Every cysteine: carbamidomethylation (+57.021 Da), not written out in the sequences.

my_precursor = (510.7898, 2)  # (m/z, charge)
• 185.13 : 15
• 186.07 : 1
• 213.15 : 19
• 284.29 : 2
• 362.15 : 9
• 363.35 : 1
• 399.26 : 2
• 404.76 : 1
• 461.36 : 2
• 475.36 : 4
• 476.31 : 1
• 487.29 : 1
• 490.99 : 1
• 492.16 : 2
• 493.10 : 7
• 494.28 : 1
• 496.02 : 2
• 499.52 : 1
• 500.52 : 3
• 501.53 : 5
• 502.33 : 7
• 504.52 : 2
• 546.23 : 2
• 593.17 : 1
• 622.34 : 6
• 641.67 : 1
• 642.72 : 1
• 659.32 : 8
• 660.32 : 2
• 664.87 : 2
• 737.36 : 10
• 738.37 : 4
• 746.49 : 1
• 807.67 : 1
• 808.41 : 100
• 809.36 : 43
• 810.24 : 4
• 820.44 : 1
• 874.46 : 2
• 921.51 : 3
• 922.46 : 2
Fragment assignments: y7 = 808.41, y7 13C = 809.36, b2 = 213.15, a2 = 185.13, y6 = 737.36, y3 = 362.15, b6 = 659.32, y5 = 622.34, y6 13C = 738.37, y4 = 475.36, y8 = 921.51, b4 = 399.26, b8 = 874.46, b6 13C = 660.32, b3 = 284.29, y8 13C = 922.46, y4 13C = 476.31
Potential peptides:
- VIADFLSQK [very high, 99%]
Molecular formula: C47H77N11O14 | Calculated monoisotopic mass: 1019.5651 Da | Mass error: -0.1 ppm | Matched intensity: 81% | Backbone bonds with an ion: 7 of 8 | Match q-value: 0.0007 | Precursor neutral mass: 1019.565 Da | Order not shown by the fragments: S7-Q8

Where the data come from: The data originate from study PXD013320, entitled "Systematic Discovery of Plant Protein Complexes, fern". Sampled organism(s): Ceratopteris richardii. Sample conditions: run type: fraction series; material: frond extract; extract: native extract, size exclusion chromatography. The sample was digested using trypsin. Tandem mass spectra were obtained on Orbitrap Fusion. Fragment masses are of low resolution, good to about 0.5 m/z.